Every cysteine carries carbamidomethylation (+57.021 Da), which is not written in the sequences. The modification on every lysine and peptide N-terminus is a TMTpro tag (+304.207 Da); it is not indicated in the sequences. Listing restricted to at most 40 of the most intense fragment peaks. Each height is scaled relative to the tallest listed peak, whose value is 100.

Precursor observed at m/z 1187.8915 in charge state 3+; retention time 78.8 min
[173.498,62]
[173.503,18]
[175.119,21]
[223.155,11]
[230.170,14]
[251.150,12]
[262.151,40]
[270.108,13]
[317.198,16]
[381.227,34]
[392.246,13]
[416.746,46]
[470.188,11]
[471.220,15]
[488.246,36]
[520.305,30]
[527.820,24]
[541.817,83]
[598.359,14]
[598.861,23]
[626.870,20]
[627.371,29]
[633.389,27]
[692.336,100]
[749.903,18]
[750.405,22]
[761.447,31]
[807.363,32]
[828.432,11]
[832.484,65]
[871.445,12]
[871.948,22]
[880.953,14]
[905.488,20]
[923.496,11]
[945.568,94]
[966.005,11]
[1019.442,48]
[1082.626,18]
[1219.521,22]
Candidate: SQLQALHIGMDSSSIGSGPGDAEPDDGFPESR [99%]
Mods: only the fixed ones; Error: -3.5 ppm; Share of listed intensity explained: 74%; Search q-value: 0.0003; Species: Rattus norvegicus; Measured neutral mass: 3560.653 Da; Order not shown by the fragments: M10-D11, S12-D21, A22-E23, P24-D25, G27-F28, P29-E30
Peak identities:
- y1, 175.119
- int(LH-CO), 223.155
- int(LH), 251.150
- y2, 262.151
- int(PGD), 270.108
- b1, 392.246
- int(PGDAE), 470.188
- y4-NH3, 471.220
- y4, 488.246
- b2, 520.305
- b7++, 541.817
- b8++, 598.359
- b9++, 626.870
- b9++ isotope, 627.371
- b3, 633.389
- y6, 692.336
- b11++, 749.903
- b11++ isotope, 750.405
- b4, 761.447
- y7, 807.363
- b5, 832.484
- b14-H2O++, 871.445
- b14-H2O++ isotope, 871.948
- b6, 945.568
- y9, 1019.442
- b7, 1082.626
- y11, 1219.521

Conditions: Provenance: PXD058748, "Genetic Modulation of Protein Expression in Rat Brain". The specimen is from Rattus norvegicus. Experimental condition: material: whole brain. Digested with trypsin. MS2 spectra: HCD, acquired on Orbitrap Fusion.